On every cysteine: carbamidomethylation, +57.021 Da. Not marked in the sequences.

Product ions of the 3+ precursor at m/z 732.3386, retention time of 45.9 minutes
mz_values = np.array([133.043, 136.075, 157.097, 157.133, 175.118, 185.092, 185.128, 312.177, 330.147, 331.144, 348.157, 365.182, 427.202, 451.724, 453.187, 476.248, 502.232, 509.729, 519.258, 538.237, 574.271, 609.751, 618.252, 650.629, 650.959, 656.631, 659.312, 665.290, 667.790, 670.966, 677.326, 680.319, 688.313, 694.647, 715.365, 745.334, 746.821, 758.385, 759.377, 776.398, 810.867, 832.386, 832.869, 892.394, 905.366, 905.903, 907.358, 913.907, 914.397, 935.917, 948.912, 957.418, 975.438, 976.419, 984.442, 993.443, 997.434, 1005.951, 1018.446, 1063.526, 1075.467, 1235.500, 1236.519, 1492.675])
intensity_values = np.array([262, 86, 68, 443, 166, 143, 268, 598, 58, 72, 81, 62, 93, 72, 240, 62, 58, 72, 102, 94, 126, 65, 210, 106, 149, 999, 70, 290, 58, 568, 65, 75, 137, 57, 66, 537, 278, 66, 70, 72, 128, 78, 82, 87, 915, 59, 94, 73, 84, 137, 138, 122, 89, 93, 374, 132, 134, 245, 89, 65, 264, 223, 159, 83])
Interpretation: LAPSYK(+43.01)GTVCGLCGNFDHR
Est. probability: 0.70
Not ruled out: (+43.01)-LAPSYKGTVCGLCGNFDHR (prob. 0.15)
Positional isomers that this scan does not fully resolve.
Protein's organism: Homo sapiens
Annotation under the best match:
ion	m/z
y7	905.366
y2	312.177
y17+++	670.966
y6	745.334
a2	157.133
y13++	746.821
b2	185.128
y9	1075.467
immonium C(cam)	133.043
y17++	1005.951
y7++	453.187
y10	1235.500
y10++	618.252
y1	175.118
internal-PS	185.092
y16-NH3++	948.912
y5	688.313
y17-NH3++	997.434
y4	574.271
y16++	957.418
internal-PSYK(+43.01)	519.258
y9++	538.237
y3	427.202
y8	1018.446
immonium Y	136.075
internal-PSY	348.157
y15++	913.907
internal-CGL	331.144
y8++	509.729
internal-PS-CO	157.097
internal-PSYK(+43.01)GT	677.326
y11++	667.790
y18+++	694.647

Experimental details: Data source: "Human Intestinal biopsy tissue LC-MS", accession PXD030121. Source species: Homo sapiens. Sample details: material: colon biopsy tissue; clinical group: severe ulcerative colitis; treatment: none (no infliximab history). Proteolytic enzyme: trypsin. The measurements used Orbitrap Exploris 480 as the mass spectrometer and HCD for fragmentation.